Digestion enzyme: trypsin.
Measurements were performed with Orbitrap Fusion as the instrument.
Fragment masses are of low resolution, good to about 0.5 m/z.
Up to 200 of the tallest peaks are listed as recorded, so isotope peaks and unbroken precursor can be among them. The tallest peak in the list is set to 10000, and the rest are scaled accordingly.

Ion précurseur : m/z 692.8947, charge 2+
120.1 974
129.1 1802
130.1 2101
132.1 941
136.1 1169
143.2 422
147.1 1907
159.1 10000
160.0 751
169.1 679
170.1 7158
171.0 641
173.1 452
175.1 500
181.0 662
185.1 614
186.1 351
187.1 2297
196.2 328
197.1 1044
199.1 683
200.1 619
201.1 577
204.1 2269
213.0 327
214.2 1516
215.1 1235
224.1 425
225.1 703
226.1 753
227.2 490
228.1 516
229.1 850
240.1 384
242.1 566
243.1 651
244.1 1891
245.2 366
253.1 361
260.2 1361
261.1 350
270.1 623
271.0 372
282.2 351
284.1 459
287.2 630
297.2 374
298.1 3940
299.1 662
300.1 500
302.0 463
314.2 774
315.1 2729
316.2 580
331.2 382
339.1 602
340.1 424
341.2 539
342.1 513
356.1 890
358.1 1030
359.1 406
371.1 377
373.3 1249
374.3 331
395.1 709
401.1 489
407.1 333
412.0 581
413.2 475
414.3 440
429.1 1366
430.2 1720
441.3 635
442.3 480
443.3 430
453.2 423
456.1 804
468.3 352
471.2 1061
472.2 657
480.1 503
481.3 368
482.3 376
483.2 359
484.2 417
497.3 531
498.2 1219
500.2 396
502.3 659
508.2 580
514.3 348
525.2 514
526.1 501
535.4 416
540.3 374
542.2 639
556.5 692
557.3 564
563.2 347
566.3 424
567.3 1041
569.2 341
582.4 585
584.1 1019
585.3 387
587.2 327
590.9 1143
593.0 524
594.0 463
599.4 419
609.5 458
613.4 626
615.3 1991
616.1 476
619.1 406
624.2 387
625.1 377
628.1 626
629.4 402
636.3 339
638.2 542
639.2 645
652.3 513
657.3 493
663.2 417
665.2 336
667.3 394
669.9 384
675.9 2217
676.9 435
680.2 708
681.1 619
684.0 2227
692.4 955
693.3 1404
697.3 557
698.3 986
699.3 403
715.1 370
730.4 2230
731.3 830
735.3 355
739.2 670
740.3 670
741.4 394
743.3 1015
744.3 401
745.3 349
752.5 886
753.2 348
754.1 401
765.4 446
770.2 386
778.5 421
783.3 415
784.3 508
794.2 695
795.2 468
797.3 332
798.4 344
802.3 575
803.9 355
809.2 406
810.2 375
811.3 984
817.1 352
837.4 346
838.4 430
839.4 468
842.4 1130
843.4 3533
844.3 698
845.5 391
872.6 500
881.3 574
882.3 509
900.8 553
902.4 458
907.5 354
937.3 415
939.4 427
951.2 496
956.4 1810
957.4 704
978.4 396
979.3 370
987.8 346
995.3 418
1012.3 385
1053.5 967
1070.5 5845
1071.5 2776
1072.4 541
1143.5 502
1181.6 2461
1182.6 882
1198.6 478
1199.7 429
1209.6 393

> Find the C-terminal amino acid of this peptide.
Lysine, K.

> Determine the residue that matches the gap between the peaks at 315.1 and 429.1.
The gap amounts to 114.0; the matching residue is asparagine (N) at residue mass 114.0.

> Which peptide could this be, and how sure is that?
* WQNLLDLELIK: very strong, 99%

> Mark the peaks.
1070.5 is y9, 298.1 is b2-NH3, 843.4 is y7, 1071.5 is y9 13C, 315.1 is b2, 1181.6 is y10-NH3, 730.4 is y6, 684.0 is p-H2O++, 130.1 is y1-NH3, 615.3 is y5, 147.1 is y1, 956.4 is y8, 129.1 is y1-H2O, 429.1 is b3, 260.2 is y2, 373.3 is y3, 1053.5 is y9-NH3, 356.1 is y3-NH3, 1182.6 is y10-NH3 13C, 731.3 is y6 13C, 957.4 is y8 13C, 844.3 is y7 13C, 502.3 is y4, 542.2 is b4, 525.2 is b4-NH3, 1198.6 is y10, 616.1 is y5 13C, 1199.7 is y10 13C, 374.3 is y3 13C